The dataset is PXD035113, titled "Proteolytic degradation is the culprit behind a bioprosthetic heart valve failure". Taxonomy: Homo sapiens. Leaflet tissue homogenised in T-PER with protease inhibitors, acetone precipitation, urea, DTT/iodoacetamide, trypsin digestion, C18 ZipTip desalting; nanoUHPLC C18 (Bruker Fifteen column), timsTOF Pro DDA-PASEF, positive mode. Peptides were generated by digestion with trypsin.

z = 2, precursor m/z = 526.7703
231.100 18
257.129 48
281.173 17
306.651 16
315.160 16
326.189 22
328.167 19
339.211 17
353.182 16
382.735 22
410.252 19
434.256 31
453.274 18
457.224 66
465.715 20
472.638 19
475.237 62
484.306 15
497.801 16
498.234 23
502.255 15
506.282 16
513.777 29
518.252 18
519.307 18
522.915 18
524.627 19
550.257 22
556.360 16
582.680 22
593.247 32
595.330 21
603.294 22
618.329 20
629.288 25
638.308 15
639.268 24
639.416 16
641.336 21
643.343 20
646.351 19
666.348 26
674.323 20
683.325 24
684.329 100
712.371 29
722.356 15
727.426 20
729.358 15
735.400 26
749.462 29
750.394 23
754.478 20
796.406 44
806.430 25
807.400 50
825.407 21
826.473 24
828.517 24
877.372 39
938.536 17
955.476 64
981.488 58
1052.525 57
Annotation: 475.237 y3; 306.651 y4(2+); 683.325 y5; 796.406 y6; 981.488 y8; 257.129 b3; 457.224 y3-H2O; 353.182 b4-NH3; 518.252 precursor-NH3(2+); 1052.525 precursor
Suggested sequence: ANALAHRYH - fairly confident, 90%
Chemical formula: C46H69N17O12
Calculated monoisotopic mass: 1051.5312 Da
Precursor error: -4.9 ppm
Intensity explained: 24%
Precursor neutral mass: 1051.526 Da
Peptide ends: one end was not made by the enzyme
Order not shown by the fragments: N2-A3, R7-H9